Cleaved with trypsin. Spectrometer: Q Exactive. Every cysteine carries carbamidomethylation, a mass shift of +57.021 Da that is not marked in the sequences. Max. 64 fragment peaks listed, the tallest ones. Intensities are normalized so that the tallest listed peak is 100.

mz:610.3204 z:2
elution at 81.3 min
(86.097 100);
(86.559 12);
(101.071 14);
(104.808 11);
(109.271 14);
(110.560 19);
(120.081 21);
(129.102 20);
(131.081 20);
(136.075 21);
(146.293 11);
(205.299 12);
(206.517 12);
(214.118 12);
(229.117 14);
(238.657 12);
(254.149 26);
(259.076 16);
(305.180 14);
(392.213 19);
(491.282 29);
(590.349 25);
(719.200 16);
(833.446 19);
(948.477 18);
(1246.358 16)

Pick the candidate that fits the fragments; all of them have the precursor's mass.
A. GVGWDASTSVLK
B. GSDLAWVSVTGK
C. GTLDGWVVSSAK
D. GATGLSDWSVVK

C

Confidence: 0.99
Interpreted peaks: 86.097: immonium L/I, 491.282: y5, 254.149: b3-18, 590.349: y6, 129.102: y1-18, 131.081: a2, 833.446: y8, 392.213: y4, 948.477: y9, 305.180: y3, 229.117: internal-LD